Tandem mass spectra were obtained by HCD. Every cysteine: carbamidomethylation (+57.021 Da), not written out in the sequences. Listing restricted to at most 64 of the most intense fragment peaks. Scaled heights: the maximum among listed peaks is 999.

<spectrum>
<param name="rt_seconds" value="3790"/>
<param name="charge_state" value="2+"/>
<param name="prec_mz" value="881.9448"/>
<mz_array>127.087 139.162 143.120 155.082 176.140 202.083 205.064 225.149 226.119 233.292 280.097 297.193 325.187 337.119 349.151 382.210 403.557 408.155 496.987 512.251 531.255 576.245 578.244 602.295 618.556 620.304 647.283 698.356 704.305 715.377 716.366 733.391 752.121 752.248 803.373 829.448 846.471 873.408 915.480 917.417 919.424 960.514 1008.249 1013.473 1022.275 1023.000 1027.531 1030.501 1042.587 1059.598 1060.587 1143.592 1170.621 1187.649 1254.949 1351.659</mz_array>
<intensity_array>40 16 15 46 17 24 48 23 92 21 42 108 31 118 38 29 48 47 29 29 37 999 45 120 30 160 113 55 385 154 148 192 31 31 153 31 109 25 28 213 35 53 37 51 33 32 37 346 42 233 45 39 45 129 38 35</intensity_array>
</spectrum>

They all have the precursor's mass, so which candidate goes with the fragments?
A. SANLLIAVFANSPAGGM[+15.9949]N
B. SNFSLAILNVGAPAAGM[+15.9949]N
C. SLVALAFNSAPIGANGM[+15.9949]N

B (SNFSLAILNVGAPAAGM[+15.9949]N). Matched b and y ions per candidate: 2 for A, 17 for B and 2 for C.

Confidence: confident
Interpreted peaks: y2+ +M[+15.9949]N (280.097); y3+ +G (337.119); y4+ +A (408.155); y6+ +PA (576.245); y7+ +A (647.283); y8+ +G (704.305); y9+ +V (803.373); y10+ +N (917.417); y11+ +L (1030.501); y12+ +I (1143.592); b2+ +SN (202.083); b3+ +F (349.151); b6+ +SLA (620.304); b7+ +I (733.391); b8+ +L (846.471); b9+ +N (960.514); b12+ +VGA (1187.649); y6-CH4SO+ (512.251); y11-NH3+ (1013.473); b5-H2O+ (531.255); b6-H2O+ (602.295); b7-H2O+ (715.377); b7-NH3+ (716.366); b8-NH3+ (829.448); b12-NH3+ (1170.621); int(GM[+15.9949]) (205.064); int(GAP) (226.119); int(VGAP) (325.187)